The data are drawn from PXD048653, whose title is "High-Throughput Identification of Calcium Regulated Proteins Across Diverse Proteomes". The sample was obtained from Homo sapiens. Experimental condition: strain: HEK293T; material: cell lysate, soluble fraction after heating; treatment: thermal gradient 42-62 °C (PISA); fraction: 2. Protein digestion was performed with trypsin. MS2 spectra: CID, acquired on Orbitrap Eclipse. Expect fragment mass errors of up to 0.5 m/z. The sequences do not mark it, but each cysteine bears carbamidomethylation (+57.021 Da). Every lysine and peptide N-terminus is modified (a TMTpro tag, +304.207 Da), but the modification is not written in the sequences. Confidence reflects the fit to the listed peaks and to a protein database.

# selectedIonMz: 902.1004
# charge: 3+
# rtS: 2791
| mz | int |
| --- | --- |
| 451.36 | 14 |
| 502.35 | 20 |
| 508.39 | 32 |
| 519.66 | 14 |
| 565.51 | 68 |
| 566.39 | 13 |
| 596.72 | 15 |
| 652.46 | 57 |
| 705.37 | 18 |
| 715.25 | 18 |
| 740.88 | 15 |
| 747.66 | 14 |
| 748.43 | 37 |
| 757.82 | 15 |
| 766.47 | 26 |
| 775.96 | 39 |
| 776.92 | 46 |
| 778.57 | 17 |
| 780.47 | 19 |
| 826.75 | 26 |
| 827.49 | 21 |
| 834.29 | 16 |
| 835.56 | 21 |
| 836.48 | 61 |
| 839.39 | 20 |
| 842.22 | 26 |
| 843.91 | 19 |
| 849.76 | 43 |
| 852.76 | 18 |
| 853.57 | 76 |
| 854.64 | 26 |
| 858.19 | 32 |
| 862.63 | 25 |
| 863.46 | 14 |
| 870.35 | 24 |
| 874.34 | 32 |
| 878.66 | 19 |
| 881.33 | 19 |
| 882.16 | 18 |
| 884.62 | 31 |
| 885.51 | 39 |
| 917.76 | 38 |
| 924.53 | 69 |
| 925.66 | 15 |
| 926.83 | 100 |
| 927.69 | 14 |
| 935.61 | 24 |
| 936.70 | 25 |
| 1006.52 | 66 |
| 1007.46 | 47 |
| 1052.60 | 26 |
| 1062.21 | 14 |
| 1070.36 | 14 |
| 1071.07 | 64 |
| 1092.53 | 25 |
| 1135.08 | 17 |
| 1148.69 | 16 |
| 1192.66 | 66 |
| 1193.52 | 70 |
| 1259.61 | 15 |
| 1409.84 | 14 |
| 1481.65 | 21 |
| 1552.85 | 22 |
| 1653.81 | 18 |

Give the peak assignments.
y(1) +K: 451.36
y(2) +G: 508.39
y(3) +G: 565.51
y(4) +S: 652.46
y(5) +N: 766.47
y(6) +S: 853.57
y(7) +A: 924.53
y(8) +Q: 1052.60
y(14)^2+: 849.76
y(15)^2+ +A: 885.51
b(6): 935.61
b(7) +A: 1006.52
b(8) +W: 1192.66
b(11)^2+ +GCA: 740.88
b(15)^2+: 926.83
b(18)^2+ +SNS: 1070.36
y(6)-H2O: 835.56
y(6)-NH3: 836.48
b(4) or b(10)^2+: 705.37
y(3) isotope: 566.39
y(6) isotope: 854.64
y(7) isotope: 925.66
b(7) isotope: 1007.46

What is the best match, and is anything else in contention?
{"NDNGTEAWGCAATQASNSGGK": "almost certain, 99%"}